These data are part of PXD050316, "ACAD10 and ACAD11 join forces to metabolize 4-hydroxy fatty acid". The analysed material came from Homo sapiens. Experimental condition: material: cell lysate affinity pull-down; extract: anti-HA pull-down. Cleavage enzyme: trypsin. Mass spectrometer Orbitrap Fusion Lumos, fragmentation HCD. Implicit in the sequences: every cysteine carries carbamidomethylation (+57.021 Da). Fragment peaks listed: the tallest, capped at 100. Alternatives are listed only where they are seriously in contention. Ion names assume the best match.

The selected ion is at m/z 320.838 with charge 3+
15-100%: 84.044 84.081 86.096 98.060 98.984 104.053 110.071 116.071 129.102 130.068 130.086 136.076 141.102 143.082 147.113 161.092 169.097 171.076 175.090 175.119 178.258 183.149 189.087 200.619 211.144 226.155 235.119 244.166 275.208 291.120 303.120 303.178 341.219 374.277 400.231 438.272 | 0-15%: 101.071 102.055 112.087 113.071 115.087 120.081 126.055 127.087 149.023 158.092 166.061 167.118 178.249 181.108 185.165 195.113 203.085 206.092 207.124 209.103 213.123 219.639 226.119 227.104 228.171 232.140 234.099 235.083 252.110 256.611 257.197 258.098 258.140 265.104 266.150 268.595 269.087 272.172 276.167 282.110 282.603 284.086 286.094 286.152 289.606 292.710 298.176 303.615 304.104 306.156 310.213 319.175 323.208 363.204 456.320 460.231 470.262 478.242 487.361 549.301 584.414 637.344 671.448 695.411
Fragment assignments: immonium H (110.071); immonium R-17 (112.087); y1-17 (158.092); y1 (175.119); y4^2+ (200.619); a2 (207.124); y2 (232.140); b2 (235.119); y3-17 (286.152); y3 (303.178); b3 (306.156); y7-18^2+ (319.175); y4 (400.231); b5 (460.231); y7-18 (637.344)
Potential peptides:
  PHAPGTPAGR (0.99)
Modified residues: none
Calculated mass: 959.4937 Da
Source protein: ATP-dependent RNA helicase DDX54 (DDX54, Q8TDD1)
Protein positions: 809-818
Organism: Homo sapiens
Precursor neutral mass: 959.492 Da
Stretches of unproven order: P1-H2, P4-G5